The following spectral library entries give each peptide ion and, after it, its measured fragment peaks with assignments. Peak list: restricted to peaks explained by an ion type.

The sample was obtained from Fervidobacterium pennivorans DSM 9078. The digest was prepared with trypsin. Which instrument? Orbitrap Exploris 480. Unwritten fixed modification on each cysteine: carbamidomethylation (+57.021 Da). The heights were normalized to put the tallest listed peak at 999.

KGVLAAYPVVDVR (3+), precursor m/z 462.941
| 136.076 | 999 | = Y immonium
| 168.113 | 64 | = b2-H2O
| 169.096 | 37 | = b2-NH3
| 175.119 | 113 | = y1
| 186.124 | 189 | = b2
| 257.162 | 35 | = y2-NH3
| 274.187 | 644 | = y2
| 342.705 | 129 | = y6++
| 389.214 | 61 | = y3
| 411.223 | 43 | = internal PVVD
| 469.309 | 69 | = b5
| 488.282 | 260 | = y4
| 512.355 | 39 | = a6
| 540.350 | 345 | = b6
| 587.351 | 182 | = y5
| 675.419 | 35 | = a7
| 684.404 | 344 | = y6
| 703.412 | 263 | = b7
Posterior probability: 99%

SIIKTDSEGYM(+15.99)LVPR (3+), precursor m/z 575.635
| 136.075 | 972 | = Y immonium
| 173.128 | 314 | = a2
| 175.119 | 225 | = y1
| 201.123 | 98 | = b2
| 242.186 | 32 | = internal IK
| 255.145 | 163 | = y2-NH3
| 272.171 | 999 | = y2
| 284.184 | 69 | = y5-CH4SO++
| 316.181 | 37 | = y5++
| 371.239 | 121 | = y3
| 484.323 | 264 | = y4
| 567.359 | 154 | = y5-CH4SO
| 631.358 | 111 | = y5
| 787.446 | 35 | = y7-CH4SO
| 913.462 | 31 | = b9-H2O
| 931.467 | 107 | = b9
| 1094.542 | 38 | = b10
| 1219.589 | 25 | = y11-CH4SO
Posterior probability: 99%

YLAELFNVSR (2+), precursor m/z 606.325
| 120.081 | 312 | = F immonium
| 136.076 | 999 | = Y immonium
| 157.134 | 38 | = internal LA-CO
| 173.092 | 60 | = internal AE-CO
| 175.119 | 145 | = y1
| 185.129 | 57 | = internal LA
| 201.087 | 84 | = internal AE
| 243.133 | 32 | = internal EL
| 249.159 | 636 | = a2
| 262.151 | 52 | = y2
| 277.154 | 292 | = b2
| 314.171 | 33 | = internal LAE
| 348.194 | 68 | = b3
| 475.262 | 79 | = y4
| 622.329 | 235 | = y5
| 735.419 | 283 | = y6
| 834.413 | 41 | = b7-NH3
| 864.461 | 232 | = y7
| 917.488 | 37 | = y8-H2O
| 935.495 | 864 | = y8
| 1048.569 | 127 | = y9
Posterior probability: 99%

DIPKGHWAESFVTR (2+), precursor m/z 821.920
| 167.093 | 14 | = internal GH-CO
| 175.119 | 64 | = y1
| 195.088 | 64 | = internal GH
| 201.123 | 176 | = a2
| 226.155 | 327 | = internal PK
| 229.118 | 33 | = b2
| 259.140 | 20 | = y2-NH3
| 276.167 | 26 | = y2
| 283.176 | 53 | = internal PKG
| 324.144 | 14 | = internal HW
| 375.234 | 14 | = y3
| 381.165 | 22 | = internal GHW
| 420.235 | 75 | = internal PKGH
| 493.277 | 11 | = b5-H2O
| 511.287 | 31 | = b5
| 522.304 | 16 | = y4
| 566.780 | 62 | = y9++
| 595.290 | 100 | = y10++
| 606.314 | 55 | = internal PKGHW
| 609.335 | 82 | = y5
| 620.349 | 28 | = a6
| 648.346 | 32 | = b6
| 659.337 | 96 | = y11++
| 677.350 | 32 | = internal PKGHWA
| 698.858 | 44 | = y12-H2O++
| 699.359 | 47 | = y12-H2O++ isotope
| 707.864 | 999 | = y12++
| 738.377 | 74 | = y6
| 764.406 | 106 | = y13++
| 809.414 | 248 | = y7
| 812.916 | 21 | = precursor-H2O++
| 813.412 | 46 | = precursor-NH3++
| 834.425 | 16 | = b7
| 995.493 | 367 | = y8
| 1132.551 | 175 | = y9
| 1172.551 | 12 | = y10-NH3
| 1189.574 | 397 | = y10
| 1317.670 | 90 | = y11
| 1414.728 | 121 | = y12
Posterior probability: 99%

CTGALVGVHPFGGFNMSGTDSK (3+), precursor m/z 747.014
| 120.081 | 106 | = F immonium
| 129.102 | 215 | = y1-H2O
| 133.043 | 597 | = a1
| 147.113 | 127 | = y1
| 216.133 | 65 | = y2-H2O
| 230.114 | 74 | = internal TGA
| 234.091 | 671 | = a2
| 234.144 | 485 | = y2
| 235.119 | 92 | = internal HP
| 242.150 | 107 | = internal GAL
| 244.075 | 99 | = b2-H2O
| 262.086 | 378 | = b2
| 294.156 | 226 | = internal GVH
| 301.096 | 190 | = b3-H2O
| 319.107 | 334 | = b3
| 349.170 | 107 | = y3
| 362.148 | 88 | = a4
| 390.144 | 208 | = b4
| 393.225 | 141 | = internal VGVH
| 507.239 | 169 | = y5
| 594.271 | 195 | = y6
| 672.794 | 114 | = y13++
| 725.316 | 114 | = y7
| 732.321 | 178 | = y14-H2O++
| 741.326 | 143 | = y14++
| 819.370 | 154 | = y16++
| 819.872 | 179 | = y16++ isotope
| 839.353 | 115 | = y8
| 868.902 | 199 | = y17++
| 925.452 | 122 | = y18++
| 925.951 | 189 | = y18++ isotope
| 960.966 | 72 | = y19++
| 989.476 | 281 | = y20++
| 1040.015 | 84 | = y21++
| 1043.458 | 70 | = y10
| 1100.466 | 234 | = y11
| 1247.531 | 188 | = y12
| 1326.571 | 112 | = y13-H2O
| 1344.590 | 999 | = y13
| 1463.621 | 67 | = y14-H2O
| 1481.659 | 102 | = y14
| 1637.751 | 72 | = y16
Posterior probability: 99%